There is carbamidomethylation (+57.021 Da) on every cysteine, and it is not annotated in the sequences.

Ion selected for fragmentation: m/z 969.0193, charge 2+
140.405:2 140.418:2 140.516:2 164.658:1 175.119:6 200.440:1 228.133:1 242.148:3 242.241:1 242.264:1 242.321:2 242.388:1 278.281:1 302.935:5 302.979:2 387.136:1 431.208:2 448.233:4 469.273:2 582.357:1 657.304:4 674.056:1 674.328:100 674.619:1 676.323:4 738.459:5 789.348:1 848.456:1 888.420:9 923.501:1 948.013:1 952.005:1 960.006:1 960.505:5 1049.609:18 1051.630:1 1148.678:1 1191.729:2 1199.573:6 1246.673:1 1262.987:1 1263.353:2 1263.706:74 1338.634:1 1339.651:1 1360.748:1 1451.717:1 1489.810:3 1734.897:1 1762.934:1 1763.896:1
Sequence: LQLNLRPVDVDPECLR (prob. 99%)
Modifications: only the fixed ones
Formula: C83H141N25O26S
Monoisotopic mass: 1936.0200 Da
Mass error: +2.1 ppm
Matched intensity: 85%
Backbone bonds with an ion: 10 of 15
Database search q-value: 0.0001
Protein: Histone acetyltransferase KAT6A (KAT6A, Q92794)
Species: Homo sapiens
Neutral mass: 1936.024 Da
Residues the ladder does not order: L1-Q2, L3-N4, P7-D9, C14-L15
Interpreted peaks:
140.405 2 ?
140.418 2 ?
140.516 2 ?
164.658 1 ?
175.119 6 y1
200.440 1 ?
228.133 1 int. LN
242.148 3 b2
242.241 1 ?
242.264 1 ?
242.321 2 ?
242.388 1 ?
278.281 1 ?
302.935 5 ?
302.979 2 ?
387.136 1 ?
431.208 2 y3-NH3
448.233 4 y3
469.273 2 b4
582.357 1 b5
657.304 4 y5-NH3
674.056 1 ?
674.328 100 y5
674.619 1 ?
676.323 4 ?
738.459 5 b6
789.348 1 y6
848.456 1 y14++
888.420 9 y7
923.501 1 ?
948.013 1 ?
952.005 1 ?
960.006 1 parent-H2O++
960.505 5 parent-NH3++
1049.609 18 b9
1051.630 1 ?
1148.678 1 b10
1191.729 2 ?
1199.573 6 y10
1246.673 1 b11-NH3
1262.987 1 ?
1263.353 2 ?
1263.706 74 b11
1338.634 1 y11-NH3
1339.651 1 ?
1360.748 1 b12
1451.717 1 y12-NH3
1489.810 3 b13
1734.897 1 ?
1762.934 1 b15
1763.896 1 ?

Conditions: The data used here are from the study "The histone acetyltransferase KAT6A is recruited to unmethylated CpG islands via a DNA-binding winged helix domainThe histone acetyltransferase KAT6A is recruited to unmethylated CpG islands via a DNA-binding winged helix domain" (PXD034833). Organism of origin: Homo sapiens. Conditions of this sample: strain: HEK293; material: cells; extract: FLAG immunoprecipitation. The proteins had been digested by trypsin. Fragmentation by HCD; spectra measured on Q Exactive HF.